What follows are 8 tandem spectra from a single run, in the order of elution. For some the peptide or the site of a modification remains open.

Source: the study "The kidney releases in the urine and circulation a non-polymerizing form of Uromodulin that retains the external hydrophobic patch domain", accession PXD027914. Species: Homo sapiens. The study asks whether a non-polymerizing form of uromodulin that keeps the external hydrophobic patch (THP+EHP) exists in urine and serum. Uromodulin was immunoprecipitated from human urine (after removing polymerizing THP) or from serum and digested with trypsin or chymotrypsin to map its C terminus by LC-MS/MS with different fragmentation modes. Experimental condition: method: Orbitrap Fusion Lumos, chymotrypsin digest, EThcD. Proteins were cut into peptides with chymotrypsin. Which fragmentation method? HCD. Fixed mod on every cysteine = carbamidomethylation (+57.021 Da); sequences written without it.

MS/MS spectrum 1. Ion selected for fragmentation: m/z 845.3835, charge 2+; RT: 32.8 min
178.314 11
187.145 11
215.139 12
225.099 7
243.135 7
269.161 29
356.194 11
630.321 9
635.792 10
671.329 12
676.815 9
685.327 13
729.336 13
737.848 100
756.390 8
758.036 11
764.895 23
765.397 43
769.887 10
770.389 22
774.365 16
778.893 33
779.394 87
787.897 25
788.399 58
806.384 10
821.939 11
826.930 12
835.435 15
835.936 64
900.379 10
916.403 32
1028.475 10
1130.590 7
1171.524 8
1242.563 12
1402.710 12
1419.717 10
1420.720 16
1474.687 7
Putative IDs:
1. LEASDRDEPGTANSDL [0.90]
Formula: C67H108N20O31 | Precursor error: +2.1 ppm | Order not shown by the fragments: L1-E2, A3-E8, P9-T11, N13-L16
Explained peaks:
- y8, 774.365
- b2 +LE, 243.135
- b8, 916.403
- b11 +PGT, 1171.524
- b12 +A, 1242.563
- a2, 215.139

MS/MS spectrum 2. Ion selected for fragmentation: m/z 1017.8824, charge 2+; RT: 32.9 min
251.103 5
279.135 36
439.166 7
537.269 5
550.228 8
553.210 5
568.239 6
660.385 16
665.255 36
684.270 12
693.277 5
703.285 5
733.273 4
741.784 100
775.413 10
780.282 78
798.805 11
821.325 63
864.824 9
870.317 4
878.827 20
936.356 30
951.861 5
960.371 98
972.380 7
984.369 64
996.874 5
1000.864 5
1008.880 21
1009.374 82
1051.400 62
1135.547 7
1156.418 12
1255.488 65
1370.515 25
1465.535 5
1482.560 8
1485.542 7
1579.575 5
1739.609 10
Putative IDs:
1. DYDRDDVGDRCDNCPY [0.99]
Formula: C80H115N25O34S2 | Precursor error: +1.1 ppm | Order not shown by the fragments: Y2-D3, G8-D9, R10-C11, P15-Y16
Explained peaks:
- y2 +PY, 279.135
- y3 +C, 439.166
- y4 +N, 553.210
- y7 +RCD, 984.369
- y9 +GD, 1156.418
- y10 +V, 1255.488
- y11 +D, 1370.515
- y12 +D, 1485.542
- y13++ +R, 821.325
- y15++ +YD, 960.371
- b4, 550.228
- b5 +D, 665.255
- b6 +D, 780.282
- b9 +VGD, 1051.400
- b11++ +RC, 684.270
- b12 +D, 1482.560
- b12++, 741.784
- b13++ +N, 798.805
- b14++ +C, 878.827
- y15-NH3++, 951.861
- b12-NH3, 1465.535
- b12-NH3++, 733.273
- b13-NH3, 1579.575
- b14-NH3, 1739.609
- a2, 251.103
- p-H2O++, 1008.880
- p-NH3++, 1009.374

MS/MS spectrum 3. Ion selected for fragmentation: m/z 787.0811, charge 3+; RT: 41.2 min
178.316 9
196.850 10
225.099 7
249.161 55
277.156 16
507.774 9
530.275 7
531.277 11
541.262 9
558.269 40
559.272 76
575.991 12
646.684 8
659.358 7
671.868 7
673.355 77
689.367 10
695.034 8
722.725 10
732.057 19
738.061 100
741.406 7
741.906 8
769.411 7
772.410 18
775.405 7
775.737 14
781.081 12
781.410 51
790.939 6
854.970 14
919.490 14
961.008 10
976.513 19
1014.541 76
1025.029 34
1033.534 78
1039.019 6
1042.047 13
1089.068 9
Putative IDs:
1. YINNEQVRTARPPLREQQF [0.60]
2. another sequence or form [0.40]
Explained peaks:
- y8, 1014.541
- y8++, 507.774
- y11++ +TAR, 671.868
- y17++, 1042.047
- y17+++, 695.034
- b2 +YI, 277.156
- b11++, 673.355
- y12-NH3++, 741.406
- y13-NH3++, 790.939
- y14-NH3++, 854.970
- y15-NH3++, 919.490
- y16-NH3++, 976.513
- b16-NH3++, 961.008
- b18-NH3++, 1089.068
- a2, 249.161
- p-H2O+++, 781.081
- p-NH3+++, 781.410
- y12-NH3++ isotope, 741.906

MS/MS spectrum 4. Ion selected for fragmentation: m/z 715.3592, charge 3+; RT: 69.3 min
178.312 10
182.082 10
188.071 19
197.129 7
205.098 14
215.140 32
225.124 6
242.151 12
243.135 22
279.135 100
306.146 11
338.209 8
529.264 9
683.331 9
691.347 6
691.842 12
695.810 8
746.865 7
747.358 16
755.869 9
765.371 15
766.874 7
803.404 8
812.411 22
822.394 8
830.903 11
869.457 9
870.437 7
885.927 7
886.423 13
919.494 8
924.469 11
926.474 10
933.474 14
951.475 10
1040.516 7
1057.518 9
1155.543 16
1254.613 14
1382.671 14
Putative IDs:
1. ELLQQVDTSTRTHNLEPY [0.90]
Formula: C92H146N26O33 | Precursor error: +0.6 ppm | Order not shown by the fragments: E1-L2, L3-Q4, V6-N14, L15-E16
Explained peaks:
- y1 +Y, 182.082
- y2 +P, 279.135
- y13++, 766.874
- y14++ +Q, 830.903
- y16++ +LQ, 951.475
- b2 +EL, 243.135
- b14++, 812.411
- b16++ +LE, 933.474
- y14-NH3++, 822.394
- y15-H2O++, 885.927
- y15-NH3++, 886.423
- b2-H2O, 225.124
- b3-H2O, 338.209
- b14-H2O++, 803.404
- b16-H2O++, 924.469
- a2, 215.140
- internal LQ, 242.151

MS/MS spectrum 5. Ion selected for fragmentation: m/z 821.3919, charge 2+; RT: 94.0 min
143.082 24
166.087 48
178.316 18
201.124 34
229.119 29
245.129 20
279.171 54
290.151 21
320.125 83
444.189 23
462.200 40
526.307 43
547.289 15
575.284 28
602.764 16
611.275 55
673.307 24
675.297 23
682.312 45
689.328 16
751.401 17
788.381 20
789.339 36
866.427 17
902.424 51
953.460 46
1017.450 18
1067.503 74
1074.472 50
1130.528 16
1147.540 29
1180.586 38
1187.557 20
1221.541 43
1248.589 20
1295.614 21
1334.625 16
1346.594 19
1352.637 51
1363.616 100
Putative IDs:
1. AAFGDLNSDKQTDLF [0.99]
Formula: C72H108N18O26 | Precursor error: +0.6 ppm | Order not shown by the fragments: K10-Q11
Explained peaks:
- y1 +F, 166.087
- y2 +L, 279.171
- y6, 751.401
- y7 +D, 866.427
- y8 +S, 953.460
- y9 +N, 1067.503
- y10 +L, 1180.586
- y11 +D, 1295.614
- y12 +G, 1352.637
- b2 +AA, 143.082
- b3 +F, 290.151
- b5 +GD, 462.200
- b6 +L, 575.284
- b7 +N, 689.328
- b11, 1147.540
- b12 +T, 1248.589
- b13 +D, 1363.616
- b13++, 682.312
- y12-H2O, 1334.625
- b5-H2O, 444.189
- b13-NH3, 1346.594
- b13-H2O++, 673.307
- a6, 547.289
- internal DL-CO, 201.124
- internal DL, 229.119
- internal FGD, 320.125

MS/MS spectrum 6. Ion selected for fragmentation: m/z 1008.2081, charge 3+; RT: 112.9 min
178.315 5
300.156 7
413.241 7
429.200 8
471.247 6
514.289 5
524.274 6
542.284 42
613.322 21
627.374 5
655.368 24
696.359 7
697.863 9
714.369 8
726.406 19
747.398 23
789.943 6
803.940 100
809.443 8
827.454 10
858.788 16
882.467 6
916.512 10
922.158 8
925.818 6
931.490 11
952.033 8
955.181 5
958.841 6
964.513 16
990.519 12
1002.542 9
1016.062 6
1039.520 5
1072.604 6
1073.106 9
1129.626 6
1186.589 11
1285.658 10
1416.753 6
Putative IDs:
1. (-17.03)-QVRANSAGATRAVEVLPKAGALNSNDAFVL [0.90]
Formula: C131H216N40O42 | Precursor error: +1.0 ppm | Order not shown by the fragments: Q1-E14, P17-K18, G20-A21, S24-L30
Explained peaks:
- y14, 1416.753
- b14++, 697.863
- b15++ +V, 747.398
- b16++ +L, 803.940
- b18++ +PK, 916.512
- b19++ +A, 952.033
- b21++ +GA, 1016.062
- b22++ +L, 1072.604
- b23++ +N, 1129.626
- p-NH3+++, 1002.542
- internal AVE, 300.156
- b22++ isotope, 1073.106

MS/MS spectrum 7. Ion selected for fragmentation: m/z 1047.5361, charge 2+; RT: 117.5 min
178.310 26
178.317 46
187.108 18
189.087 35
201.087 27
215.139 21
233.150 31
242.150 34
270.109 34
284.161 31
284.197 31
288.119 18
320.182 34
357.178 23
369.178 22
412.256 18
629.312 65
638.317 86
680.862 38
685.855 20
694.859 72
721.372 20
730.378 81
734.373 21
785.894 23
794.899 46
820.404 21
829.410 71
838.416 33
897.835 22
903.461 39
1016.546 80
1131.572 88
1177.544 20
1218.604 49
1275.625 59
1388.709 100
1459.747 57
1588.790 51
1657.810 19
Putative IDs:
1. GLIQSM(+15.99)KELDSGLAESVSTL [0.99]
Formula: C88H152N22O34S | Precursor error: +0.7 ppm | Order not shown by the fragments: G1-I3, S5-E8, T19-L20
Explained peaks:
- y2 +TL, 233.150
- y3 +S, 320.182
- b3 +GLI, 284.197
- b4 +Q, 412.256
- b8, 903.461
- b9 +L, 1016.546
- b10 +D, 1131.572
- b11 +S, 1218.604
- b12 +G, 1275.625
- b12++, 638.317
- b13 +L, 1388.709
- b13++, 694.859
- b14 +A, 1459.747
- b14++, 730.378
- b15 +E, 1588.790
- b15++, 794.899
- b16++ +S, 838.416
- y2-H2O, 215.139
- b12-H2O++, 629.312
- b13-H2O++, 685.855
- b14-H2O++, 721.372
- b15-H2O++, 785.894
- b16-H2O, 1657.810
- b16-H2O++, 829.410
- internal SV, 187.108
- internal ST, 189.087
- internal AE, 201.087
- internal IQ, 242.150
- internal AES-H2O, 270.109
- internal AES, 288.119

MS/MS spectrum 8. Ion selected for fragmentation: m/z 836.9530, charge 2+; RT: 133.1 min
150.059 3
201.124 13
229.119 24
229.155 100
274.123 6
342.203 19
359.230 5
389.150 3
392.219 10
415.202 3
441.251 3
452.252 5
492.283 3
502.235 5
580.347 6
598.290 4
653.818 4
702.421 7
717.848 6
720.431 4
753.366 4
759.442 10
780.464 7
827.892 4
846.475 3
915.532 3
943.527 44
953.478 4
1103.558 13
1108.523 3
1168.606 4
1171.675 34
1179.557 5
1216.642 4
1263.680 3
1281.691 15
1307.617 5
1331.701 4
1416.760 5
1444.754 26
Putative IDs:
1. DILCPSGPIKSLYPL [0.99]
Formula: C77H125N17O22S | Precursor error: +0.5 ppm | Order not shown by the fragments: D1-I2, P5-I9, K10-S11, P14-L15
Explained peaks:
- y2 +PL, 229.155
- y3 +Y, 392.219
- y6 +KSL, 720.431
- y11, 1171.675
- y12 +C, 1331.701
- b2 +DI, 229.119
- b3 +L, 342.203
- b4 +C, 502.235
- b9, 953.478
- b11 +KS, 1168.606
- b12 +L, 1281.691
- b13 +Y, 1444.754
- y6-H2O, 702.421
- b12-H2O, 1263.680
- a2, 201.124
- a13, 1416.760
- internal LC, 274.123
- internal PSGPI, 452.252
- internal KSLY, 492.283
- internal PSGPIK, 580.347